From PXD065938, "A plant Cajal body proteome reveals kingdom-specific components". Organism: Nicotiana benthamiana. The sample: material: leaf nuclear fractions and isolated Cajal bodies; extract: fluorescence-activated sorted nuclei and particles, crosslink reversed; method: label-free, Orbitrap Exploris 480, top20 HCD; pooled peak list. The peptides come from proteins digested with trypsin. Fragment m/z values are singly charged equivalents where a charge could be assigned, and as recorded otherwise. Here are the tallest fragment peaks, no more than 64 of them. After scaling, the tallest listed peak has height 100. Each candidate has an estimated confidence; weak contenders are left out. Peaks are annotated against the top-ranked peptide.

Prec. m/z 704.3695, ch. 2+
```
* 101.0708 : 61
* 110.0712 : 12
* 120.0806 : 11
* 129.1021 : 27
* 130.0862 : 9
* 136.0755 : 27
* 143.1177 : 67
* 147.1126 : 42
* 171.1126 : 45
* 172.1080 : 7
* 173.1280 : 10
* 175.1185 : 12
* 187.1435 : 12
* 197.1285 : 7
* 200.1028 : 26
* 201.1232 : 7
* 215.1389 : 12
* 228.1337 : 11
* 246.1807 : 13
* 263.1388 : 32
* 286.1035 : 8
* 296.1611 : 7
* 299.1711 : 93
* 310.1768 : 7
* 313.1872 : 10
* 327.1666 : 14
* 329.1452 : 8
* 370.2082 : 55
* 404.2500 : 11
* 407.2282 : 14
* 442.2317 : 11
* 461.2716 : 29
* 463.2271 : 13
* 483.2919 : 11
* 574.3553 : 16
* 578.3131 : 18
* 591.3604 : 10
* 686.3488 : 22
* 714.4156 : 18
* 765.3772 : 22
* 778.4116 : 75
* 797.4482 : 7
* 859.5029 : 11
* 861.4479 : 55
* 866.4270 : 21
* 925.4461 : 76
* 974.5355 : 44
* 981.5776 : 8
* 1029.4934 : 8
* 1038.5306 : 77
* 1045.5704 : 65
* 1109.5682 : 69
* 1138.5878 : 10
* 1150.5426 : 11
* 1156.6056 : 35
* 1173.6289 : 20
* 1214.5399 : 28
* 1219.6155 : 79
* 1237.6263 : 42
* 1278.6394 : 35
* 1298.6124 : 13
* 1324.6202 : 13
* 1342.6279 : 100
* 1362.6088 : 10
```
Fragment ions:
| m/z | ion |
|---|---|
| 147.1126 | y_1+ +K |
| 246.1807 | y_2+ +V |
| 404.2500 | y_4+ +SA |
| 461.2716 | y_5+ +G |
| 574.3553 | y_6+ +L |
| 778.4116 | y_8+ +GM[Oxidation] |
| 925.4461 | y_9+ +M[Oxidation] |
| 463.2271 | y_9++ |
| 1038.5306 | y_10+ +L |
| 1109.5682 | y_11+ +A |
| 1237.6263 | y_12+ +Q |
| 171.1126 | b_2+ +AV |
| 299.1711 | b_3+ +Q |
| 370.2082 | b_4+ +A |
| 483.2919 | b_5+ +L |
| 129.1021 | y_1-H2O+ |
| 130.0862 | y_1-NH3+ |
| 714.4156 | y_8-CH4SO+ |
| 861.4479 | y_9-CH4SO+ |
| 974.5355 | y_10-CH4SO+ |
| 1045.5704 | y_11-CH4SO+ |
| 1173.6289 | y_12-CH4SO+ |
| 1219.6155 | y_12-H2O+ |
| 143.1177 | a_2+ |
| 172.1080 | internal QA-CO |
| 200.1028 | internal QA |
| 228.1337 | internal VQ |
| 313.1872 | internal QAL |
| 101.0708 | Q immonium |
Top hit: AVQALM[Oxidation]GM[Oxidation]LGSAVK
Match probability: 0.99
PTMs: oxidation on M6 and oxidation on M8
Error: -1.2 ppm
Cleavages seen: 10 of 13
Order not fixed by the main ion series: A1-V2, G7-M8, S11-A12